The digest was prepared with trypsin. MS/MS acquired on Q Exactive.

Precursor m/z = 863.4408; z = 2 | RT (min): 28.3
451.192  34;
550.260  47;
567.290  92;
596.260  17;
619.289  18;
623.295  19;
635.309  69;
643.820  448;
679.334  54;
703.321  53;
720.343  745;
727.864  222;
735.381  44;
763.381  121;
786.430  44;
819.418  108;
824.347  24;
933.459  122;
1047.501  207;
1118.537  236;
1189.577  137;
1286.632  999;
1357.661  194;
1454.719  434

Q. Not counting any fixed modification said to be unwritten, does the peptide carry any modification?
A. Negative.

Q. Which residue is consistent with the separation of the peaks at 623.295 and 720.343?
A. A gap of 97.048 fits proline (P), residue mass 97.053.

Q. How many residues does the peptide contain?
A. Length: 17 residues.

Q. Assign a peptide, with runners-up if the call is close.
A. SIAPAPAANNVPYGNNR
Confidence in the match: very strong, 99%
Runners-up: none in contention

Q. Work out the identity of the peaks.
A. 1286.63 = y12 | 720.34 = y6 | 643.82 = y12++ | 1454.72 = y14 | 1118.54 = y10 | 727.86 = y14++ | 1047.50 = y9 | 1357.66 = y13 | 1189.58 = y11 | 933.46 = y8 | 763.38 = y15++ | 819.42 = y7 | 567.29 = internal PAANNV | 635.31 = y12-NH3++ | 679.33 = y13++ | 703.32 = y6-NH3 | 623.30 = y5